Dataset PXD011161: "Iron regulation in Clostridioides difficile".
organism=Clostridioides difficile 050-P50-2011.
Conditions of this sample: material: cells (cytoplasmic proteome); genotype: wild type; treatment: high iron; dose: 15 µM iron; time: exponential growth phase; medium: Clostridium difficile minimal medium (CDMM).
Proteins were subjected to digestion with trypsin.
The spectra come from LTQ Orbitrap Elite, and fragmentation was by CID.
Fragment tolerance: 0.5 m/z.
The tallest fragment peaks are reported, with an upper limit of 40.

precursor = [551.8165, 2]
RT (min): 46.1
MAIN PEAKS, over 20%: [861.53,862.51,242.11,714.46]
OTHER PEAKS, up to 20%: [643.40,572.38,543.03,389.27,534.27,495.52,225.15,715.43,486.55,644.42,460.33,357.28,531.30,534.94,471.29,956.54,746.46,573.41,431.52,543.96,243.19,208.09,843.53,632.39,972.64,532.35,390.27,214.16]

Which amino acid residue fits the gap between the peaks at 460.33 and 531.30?
Taking the difference yields 70.97, in agreement with alanine (A), residue mass 71.04.

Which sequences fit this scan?
IQFAATNPIK
P(correct): 99%

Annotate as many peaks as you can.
{"357.28": "y3", "471.29": "y4", "572.38": "y5", "643.40": "y6", "714.46": "y7", "861.53": "y8", "431.52": "y8^2", "495.52": "y9^2", "242.11": "b2", "389.27": "b3", "460.33": "b4", "531.30": "b5", "632.39": "b6", "746.46": "b7", "956.54": "b9", "225.15": "b2-NH3", "214.16": "a2", "543.03": "prec-H2O^2", "390.27": "b3 iso1", "532.35": "b5 iso1", "573.41": "y5 iso1", "644.42": "y6 iso1", "715.43": "y7 iso1", "862.51": "y8 iso1"}

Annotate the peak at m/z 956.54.
m/z 956.54: b9, the first 9 residues (IQFAATNPI), charge 1+.

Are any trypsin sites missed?
None present.